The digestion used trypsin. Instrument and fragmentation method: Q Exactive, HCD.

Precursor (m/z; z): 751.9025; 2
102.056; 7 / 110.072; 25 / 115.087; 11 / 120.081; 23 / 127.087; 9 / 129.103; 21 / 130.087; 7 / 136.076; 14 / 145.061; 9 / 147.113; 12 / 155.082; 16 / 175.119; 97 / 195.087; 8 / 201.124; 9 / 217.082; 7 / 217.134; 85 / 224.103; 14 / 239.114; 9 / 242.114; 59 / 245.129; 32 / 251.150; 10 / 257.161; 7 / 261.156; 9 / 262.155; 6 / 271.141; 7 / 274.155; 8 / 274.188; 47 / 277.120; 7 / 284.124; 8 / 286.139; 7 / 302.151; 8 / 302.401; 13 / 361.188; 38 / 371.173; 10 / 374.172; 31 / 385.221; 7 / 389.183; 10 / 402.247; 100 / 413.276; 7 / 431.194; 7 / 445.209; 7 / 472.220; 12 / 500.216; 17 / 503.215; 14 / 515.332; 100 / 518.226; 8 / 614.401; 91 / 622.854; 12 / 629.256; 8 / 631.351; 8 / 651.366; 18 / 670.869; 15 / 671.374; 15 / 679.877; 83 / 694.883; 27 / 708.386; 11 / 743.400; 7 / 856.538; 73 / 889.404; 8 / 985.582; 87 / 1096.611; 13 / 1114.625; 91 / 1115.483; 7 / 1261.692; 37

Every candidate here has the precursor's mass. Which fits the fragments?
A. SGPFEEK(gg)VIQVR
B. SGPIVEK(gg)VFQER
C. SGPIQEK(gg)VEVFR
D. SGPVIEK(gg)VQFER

A - SGPFEEK(gg)VIQVR.

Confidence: near certain, 99%
What each peak is: 102.06: imm. E | 120.08: imm. F | 127.09: GP-CO internal | 145.06: b2 | 155.08: GP internal | 175.12: y1 | 217.13: PF-CO internal | 224.10: b3-H2O | 242.11: b3 | 245.13: PF internal | 257.16: y2-NH3 | 274.19: y2 | 277.12: FE internal | 302.15: GPF internal | 361.19: a4 | 371.17: b4-H2O | 374.17: PFE internal | 385.22: y3-NH3 | 389.18: b4 | 402.25: y3 | 431.19: GPFE internal | 445.21: b7++ | 500.22: b5-H2O | 503.22: PFEE internal | 515.33: y4 | 518.23: b5 | 614.40: y5 | 629.26: b6-H2O | 631.35: y9++ | 670.87: y10-H2O++ | 671.37: y10-H2O++ M+1 | 679.88: y10++ | 708.39: y11++ | 856.54: y6 | 889.40: b7 | 985.58: y7 | 1096.61: y8-H2O | 1114.63: y8 | 1261.69: y9